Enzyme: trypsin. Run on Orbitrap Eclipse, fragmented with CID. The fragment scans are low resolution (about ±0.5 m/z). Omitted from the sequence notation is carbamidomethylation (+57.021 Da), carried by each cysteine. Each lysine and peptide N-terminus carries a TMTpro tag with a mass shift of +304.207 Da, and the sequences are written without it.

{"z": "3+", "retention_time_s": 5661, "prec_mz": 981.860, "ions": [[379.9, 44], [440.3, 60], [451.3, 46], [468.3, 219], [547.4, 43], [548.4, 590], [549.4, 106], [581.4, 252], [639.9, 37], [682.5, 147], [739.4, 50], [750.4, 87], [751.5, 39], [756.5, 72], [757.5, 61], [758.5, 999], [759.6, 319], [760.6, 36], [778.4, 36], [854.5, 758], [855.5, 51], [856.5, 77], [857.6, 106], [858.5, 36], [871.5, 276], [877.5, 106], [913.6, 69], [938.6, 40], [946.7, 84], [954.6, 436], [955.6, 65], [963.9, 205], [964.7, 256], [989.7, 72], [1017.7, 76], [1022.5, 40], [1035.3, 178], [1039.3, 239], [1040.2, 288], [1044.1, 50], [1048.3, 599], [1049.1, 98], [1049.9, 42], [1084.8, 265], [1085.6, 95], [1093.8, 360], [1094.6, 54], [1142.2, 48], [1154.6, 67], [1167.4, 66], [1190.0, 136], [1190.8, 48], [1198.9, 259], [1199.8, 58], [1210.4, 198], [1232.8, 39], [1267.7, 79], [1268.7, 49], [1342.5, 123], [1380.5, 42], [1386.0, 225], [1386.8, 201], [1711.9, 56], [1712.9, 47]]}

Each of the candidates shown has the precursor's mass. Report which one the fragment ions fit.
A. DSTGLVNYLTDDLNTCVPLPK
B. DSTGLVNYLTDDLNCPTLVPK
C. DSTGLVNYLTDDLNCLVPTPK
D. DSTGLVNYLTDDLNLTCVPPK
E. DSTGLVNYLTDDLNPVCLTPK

Answer A: DSTGLVNYLTDDLNTCVPLPK. The number of matched b and y ions is 12 for A, 9 for B, 8 for C, 8 for D and 8 for E.

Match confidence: 0.99
Fragment matches:
y1 451.3
y2 548.4
y4 758.5
y4^2+ 379.9
y5 857.6
y6 1017.7
y8 1232.8
b5 778.4
b6 877.5
b8 1154.6
b9 1267.7
b13 1711.9
b13^2+ 856.5
b14^2+ 913.6
b15^2+ 963.9
b16^2+ 1044.1
b17^2+ 1093.8
b18^2+ 1142.2
b19^2+ 1198.9
y19-18^2+ 1210.4
b16-18^2+ 1035.3
b17-18^2+ 1084.8
a5 750.4
y2 13C 549.4
y4 13C 759.6
y5 13C 858.5
b9 13C 1268.7
b13 13C 1712.9